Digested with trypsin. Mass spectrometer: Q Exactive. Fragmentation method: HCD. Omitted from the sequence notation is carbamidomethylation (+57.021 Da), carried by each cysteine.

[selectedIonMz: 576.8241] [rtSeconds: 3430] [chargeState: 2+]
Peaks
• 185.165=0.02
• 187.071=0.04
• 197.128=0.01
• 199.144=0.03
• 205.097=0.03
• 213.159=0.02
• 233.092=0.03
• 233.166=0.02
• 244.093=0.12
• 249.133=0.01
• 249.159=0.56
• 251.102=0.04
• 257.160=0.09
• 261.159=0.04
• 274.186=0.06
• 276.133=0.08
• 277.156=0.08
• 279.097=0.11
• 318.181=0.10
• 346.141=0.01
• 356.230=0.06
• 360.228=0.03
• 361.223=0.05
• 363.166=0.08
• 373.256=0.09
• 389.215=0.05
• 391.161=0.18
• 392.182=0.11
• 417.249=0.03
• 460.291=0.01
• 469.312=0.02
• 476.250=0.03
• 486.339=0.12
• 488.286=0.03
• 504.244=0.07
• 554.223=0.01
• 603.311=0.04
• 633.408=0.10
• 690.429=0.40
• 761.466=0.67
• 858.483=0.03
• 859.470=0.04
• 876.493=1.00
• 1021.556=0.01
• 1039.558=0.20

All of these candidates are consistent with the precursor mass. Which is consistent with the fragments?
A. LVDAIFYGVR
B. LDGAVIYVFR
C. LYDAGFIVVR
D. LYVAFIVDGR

C
For the b and y ions, the match counts are 3 for A, 1 for B, 10 for C and 4 for D.

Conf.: 99%
Identified fragments:
185.165 int(IV-CO)
187.071 int(DA)
199.144 int(VV)
205.097 int(GF)
213.159 int(IV)
233.166 int(FI-CO)
244.093 int(DAG)
249.159 a2
251.102 int(YD-CO)
257.160 y2-NH3
261.159 int(FI)
274.186 y2
276.133 int(AGF)
277.156 b2
279.097 int(YD)
318.181 int(GFI)
356.230 y3-NH3
360.228 int(FIV)
373.256 y3
389.215 int(AGFI)
391.161 int(DAGF)
392.182 b3
417.249 int(GFIV)
469.312 y4-NH3
486.339 y4
633.408 y5
690.429 y6
761.466 y7
858.483 y8-H2O
859.470 y8-NH3
876.493 y8
1021.556 y9-H2O
1039.558 y9